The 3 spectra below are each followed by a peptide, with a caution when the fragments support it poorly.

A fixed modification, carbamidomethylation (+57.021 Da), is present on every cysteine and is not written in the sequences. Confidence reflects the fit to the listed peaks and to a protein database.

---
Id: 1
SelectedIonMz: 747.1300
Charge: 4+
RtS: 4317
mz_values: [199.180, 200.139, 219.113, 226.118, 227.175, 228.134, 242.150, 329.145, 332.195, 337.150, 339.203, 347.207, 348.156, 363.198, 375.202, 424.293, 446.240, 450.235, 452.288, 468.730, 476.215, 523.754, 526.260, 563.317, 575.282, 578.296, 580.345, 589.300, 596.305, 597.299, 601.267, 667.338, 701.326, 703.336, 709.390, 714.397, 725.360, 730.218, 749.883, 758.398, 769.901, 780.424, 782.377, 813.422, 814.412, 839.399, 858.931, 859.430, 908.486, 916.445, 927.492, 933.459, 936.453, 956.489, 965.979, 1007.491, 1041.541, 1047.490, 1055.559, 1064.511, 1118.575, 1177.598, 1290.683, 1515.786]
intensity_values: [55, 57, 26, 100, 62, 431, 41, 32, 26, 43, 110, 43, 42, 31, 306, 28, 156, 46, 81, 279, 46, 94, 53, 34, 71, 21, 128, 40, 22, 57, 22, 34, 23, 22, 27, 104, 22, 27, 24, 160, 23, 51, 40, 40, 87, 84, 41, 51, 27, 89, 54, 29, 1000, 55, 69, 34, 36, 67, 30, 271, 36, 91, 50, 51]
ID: LIVTLDGEDVVDCEPVIGYLHR(me)GME(me)K [0.30]
Peak assignments: y9 = 1118.575, y12++ = 714.397, y14++ = 858.931, y15++ = 916.445, y16++ = 965.979, b2 = 227.175, b9 = 956.489, b10 = 1055.559, y18-NH3++ = 1064.511, a2 = 199.180, y14++ iso1 = 859.430

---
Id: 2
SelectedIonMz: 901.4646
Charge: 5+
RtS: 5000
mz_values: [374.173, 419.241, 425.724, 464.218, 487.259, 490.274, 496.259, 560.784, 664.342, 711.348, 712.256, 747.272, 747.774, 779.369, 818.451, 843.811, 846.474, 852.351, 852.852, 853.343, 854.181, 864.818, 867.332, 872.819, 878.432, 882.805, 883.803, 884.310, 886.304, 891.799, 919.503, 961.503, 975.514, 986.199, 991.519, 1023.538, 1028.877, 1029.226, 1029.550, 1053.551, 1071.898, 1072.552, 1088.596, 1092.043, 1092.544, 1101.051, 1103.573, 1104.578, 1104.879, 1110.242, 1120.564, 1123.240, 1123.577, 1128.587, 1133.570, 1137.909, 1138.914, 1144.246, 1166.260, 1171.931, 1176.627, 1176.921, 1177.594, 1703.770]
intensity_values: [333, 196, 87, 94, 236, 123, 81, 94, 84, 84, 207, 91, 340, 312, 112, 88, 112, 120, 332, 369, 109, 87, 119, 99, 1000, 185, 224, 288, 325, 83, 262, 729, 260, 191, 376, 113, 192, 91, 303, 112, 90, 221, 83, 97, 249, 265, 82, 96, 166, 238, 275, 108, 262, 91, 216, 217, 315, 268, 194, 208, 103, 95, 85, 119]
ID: unknown

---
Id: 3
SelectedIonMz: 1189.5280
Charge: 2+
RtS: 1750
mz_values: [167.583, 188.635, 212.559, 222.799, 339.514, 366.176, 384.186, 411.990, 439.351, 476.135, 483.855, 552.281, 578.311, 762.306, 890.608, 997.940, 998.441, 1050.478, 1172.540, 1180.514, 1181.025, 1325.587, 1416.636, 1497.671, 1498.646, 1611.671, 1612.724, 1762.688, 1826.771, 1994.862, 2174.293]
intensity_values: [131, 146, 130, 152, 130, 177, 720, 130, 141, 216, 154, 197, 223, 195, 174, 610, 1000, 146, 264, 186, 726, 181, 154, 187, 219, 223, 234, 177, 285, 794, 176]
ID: APNTPASGANGDGSMS(fo)QTQSGSTVK [0.15]; else APNTPASGANGDGS(fo)MSQTQSGSTVK [0.15]; else APNTPASGANGDGSMSQT(fo)QSGSTVK [0.05]
Peak assignments for the first candidate: y6 = 578.311, y13 = 1325.587, y15 = 1497.671, y16 = 1611.671, y19 = 1826.771, y21 = 1994.862, y21++ = 997.940, b4 = 384.186, b6 = 552.281, b4-H2O = 366.176, parent-H2O++ = 1180.514, parent-NH3++ = 1181.025, y21++ iso1 = 998.441

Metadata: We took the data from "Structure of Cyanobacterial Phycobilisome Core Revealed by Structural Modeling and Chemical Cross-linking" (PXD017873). The sample analysed here came from Synechocystis sp. PCC 6803 substr. GT-S. The sample: treatment: BS3 chemical cross-linking. The protease used was trypsin. The peptides were measured on Q Exactive HF.